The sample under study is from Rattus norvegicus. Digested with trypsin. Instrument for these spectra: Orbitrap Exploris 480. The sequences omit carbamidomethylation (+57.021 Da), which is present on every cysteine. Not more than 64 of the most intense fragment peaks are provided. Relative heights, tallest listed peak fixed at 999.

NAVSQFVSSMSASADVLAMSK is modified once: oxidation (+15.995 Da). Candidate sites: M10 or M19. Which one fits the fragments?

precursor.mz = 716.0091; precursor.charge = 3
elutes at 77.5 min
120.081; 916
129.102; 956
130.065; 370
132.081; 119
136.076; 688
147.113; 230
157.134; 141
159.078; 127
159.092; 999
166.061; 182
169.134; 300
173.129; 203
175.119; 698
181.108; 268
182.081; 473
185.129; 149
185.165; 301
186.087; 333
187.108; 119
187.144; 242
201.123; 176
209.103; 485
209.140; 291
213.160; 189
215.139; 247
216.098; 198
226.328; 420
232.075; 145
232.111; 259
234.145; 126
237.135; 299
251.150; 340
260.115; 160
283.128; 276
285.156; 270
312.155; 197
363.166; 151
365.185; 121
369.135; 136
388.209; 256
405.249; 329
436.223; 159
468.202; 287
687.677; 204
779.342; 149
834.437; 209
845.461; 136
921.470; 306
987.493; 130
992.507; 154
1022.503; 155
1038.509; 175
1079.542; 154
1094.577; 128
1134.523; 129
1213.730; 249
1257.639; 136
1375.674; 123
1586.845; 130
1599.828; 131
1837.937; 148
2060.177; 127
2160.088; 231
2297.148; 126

The modification is located at M10, i.e. NAVSQFVSSM(+15.99)SASADVLAMSK. Fits M10, not M19: y4 at 436.223, y8 at 834.437 and y9 at 921.470.

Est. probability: 99%
Matched peaks: 120.081 (imm F); 129.102 (y1-H2O); 147.113 (y1); 186.087 (b2); 234.145 (y2); 285.156 (b3); 365.185 (y3); 436.223 (y4); 834.437 (y8); 921.470 (y9); 992.507 (y10); 1079.542 (y11)